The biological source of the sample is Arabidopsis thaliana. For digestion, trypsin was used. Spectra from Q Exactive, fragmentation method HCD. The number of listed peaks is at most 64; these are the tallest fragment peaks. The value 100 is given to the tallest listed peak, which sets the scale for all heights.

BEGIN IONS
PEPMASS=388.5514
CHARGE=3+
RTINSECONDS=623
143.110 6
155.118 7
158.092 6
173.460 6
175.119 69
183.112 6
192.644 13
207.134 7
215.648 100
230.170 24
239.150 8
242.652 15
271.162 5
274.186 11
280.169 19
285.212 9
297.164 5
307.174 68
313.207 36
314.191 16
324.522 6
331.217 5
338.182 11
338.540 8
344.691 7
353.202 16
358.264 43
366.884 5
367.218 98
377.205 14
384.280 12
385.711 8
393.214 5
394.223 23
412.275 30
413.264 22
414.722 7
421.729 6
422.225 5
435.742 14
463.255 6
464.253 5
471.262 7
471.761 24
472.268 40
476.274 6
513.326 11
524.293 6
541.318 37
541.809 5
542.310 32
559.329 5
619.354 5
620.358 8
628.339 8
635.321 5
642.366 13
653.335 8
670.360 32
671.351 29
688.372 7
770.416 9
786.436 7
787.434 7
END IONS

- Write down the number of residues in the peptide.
  Peptide length = 7 residues.

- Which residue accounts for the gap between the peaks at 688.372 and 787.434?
  Delta = 99.062; match: valine (V) (residue mass 99.068).

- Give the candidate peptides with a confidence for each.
  1) [+229.1629]-M[+15.9949]VEEVRR, firm

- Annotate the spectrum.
  158.092	y1-NH3
175.119	y1
207.134	y3-NH3++
215.648	y3++
230.170	intact tag
271.162	y4-H2O++
280.169	y4++
313.207	y2-H2O
314.191	y2-NH3
331.217	y2
344.691	y5++
367.218	precursor-CH4SO+++
377.205	b1
385.711	y6-NH3++
394.223	y6++
412.275	y3-H2O
413.264	y3-NH3
476.274	b2
541.318	y4-H2O
542.310	y4-NH3
559.329	y4
670.360	y5-H2O
671.351	y5-NH3
688.372	y5
770.416	y6-NH3
787.434	y6

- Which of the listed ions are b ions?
  b1 and b2.

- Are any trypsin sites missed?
  Total missed: 1 (after R6).

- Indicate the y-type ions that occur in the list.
  y1, y2, y3, y4, y5 and y6.